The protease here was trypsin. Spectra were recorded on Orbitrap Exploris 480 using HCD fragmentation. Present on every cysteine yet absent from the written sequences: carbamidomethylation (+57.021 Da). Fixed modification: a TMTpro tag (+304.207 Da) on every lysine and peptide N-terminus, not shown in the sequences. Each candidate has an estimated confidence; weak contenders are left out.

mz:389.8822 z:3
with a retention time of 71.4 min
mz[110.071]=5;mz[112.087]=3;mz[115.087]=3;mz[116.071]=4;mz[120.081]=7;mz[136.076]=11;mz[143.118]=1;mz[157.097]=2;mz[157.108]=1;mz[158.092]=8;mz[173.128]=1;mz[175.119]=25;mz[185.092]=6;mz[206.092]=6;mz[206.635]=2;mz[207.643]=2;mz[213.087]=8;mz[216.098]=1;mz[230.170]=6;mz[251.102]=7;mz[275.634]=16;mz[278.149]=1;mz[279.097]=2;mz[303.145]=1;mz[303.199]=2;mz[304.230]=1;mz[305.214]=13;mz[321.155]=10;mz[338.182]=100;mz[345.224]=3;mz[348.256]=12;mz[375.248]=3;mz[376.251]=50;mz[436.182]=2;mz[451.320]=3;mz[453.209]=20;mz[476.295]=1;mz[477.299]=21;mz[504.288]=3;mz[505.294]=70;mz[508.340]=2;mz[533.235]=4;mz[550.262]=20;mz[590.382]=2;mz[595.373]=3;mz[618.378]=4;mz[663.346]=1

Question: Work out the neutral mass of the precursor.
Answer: In daltons, 1166.625, from (m/z − 1.00728) × 3.

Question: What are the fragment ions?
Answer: y_1+ = 175.119 | y_2+ = 338.182 | y_3+ = 453.209 | y_4+ = 550.262 | y_4++ = 275.634 | y_5+ = 663.346 | b_1+ = 376.251 | b_2+ = 505.294 | b_3+ = 618.378 | y_1-H2O+ = 157.108 | y_1-NH3+ = 158.092 | y_2-NH3+ = 321.155 | y_3-NH3+ = 436.182 | y_4-NH3+ = 533.235 | a_1+ = 348.256 | a_2+ = 477.299 | a_3+ = 590.382 | PD-CO internal = 185.092 | PD internal = 213.087 | DY-CO internal = 251.102 | DY internal = 279.097 | Imm-R-NH3 = 112.087 | Imm-Y = 136.076 | whole tag = 305.214

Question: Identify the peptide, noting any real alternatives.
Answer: AELPDYR
Confidence: firm

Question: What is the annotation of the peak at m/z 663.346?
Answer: m/z 663.346 is identified as y_5+, representing the last 5 residues (LPDYR), charge 1+.

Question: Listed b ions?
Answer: b1, b2 and b3.

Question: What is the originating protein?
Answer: Myozenin-2 (MYOZ2, Q9NPC6), residues 177 to 183.